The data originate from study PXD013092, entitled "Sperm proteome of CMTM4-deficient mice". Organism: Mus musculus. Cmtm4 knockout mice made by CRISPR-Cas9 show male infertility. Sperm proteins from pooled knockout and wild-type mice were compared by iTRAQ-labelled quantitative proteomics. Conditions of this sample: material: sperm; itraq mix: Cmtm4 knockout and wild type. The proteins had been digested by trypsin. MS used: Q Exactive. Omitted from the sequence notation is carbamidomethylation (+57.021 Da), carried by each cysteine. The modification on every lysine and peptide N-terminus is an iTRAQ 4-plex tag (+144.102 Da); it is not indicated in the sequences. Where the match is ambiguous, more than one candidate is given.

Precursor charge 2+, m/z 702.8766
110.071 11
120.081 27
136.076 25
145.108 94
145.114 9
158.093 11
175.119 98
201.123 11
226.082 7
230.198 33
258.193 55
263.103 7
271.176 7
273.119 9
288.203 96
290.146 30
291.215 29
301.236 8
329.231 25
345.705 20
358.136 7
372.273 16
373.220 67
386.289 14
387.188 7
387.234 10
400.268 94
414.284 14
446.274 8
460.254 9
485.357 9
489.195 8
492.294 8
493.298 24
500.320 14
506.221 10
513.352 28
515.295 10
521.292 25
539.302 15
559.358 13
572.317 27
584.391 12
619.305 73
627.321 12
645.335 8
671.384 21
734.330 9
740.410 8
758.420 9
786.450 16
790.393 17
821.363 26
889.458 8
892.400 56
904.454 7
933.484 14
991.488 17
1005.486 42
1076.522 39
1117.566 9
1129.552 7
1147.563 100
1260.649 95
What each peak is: intact tag at 145.108, y1-NH3 at 158.093, y1 at 175.119, internal-IS at 201.123, a1 at 230.198, b1 at 258.193, y2-NH3 at 273.119, y2 at 290.146, a2 at 301.236, b2 at 329.231, a3 at 372.273, internal-LASD at 387.188, b3 at 400.268, a4 at 485.357, y4-NH3 at 489.195, y4 at 506.221, b4 at 513.352, b5 at 584.391, y5 at 619.305, y6 at 734.330, b7 at 786.450, y7 at 821.363, y8 at 892.400, y9 at 1005.486, y10 at 1076.522, y11-H2O at 1129.552, y11 at 1147.563
Best match: LAALASDISEDR
Match confidence: near certain
Next best: none found
Modified residues: only the fixed ones
Monoisotopic mass: 1403.7378 Da
Share of listed intensity explained: 56%
Backbone bonds with an ion: 10 of 11
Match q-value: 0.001
From protein: Nuclear pore complex protein Nup133 (Nup133, Q8R0G9)
Taxon: Mus musculus
Precursor neutral mass: 1403.739 Da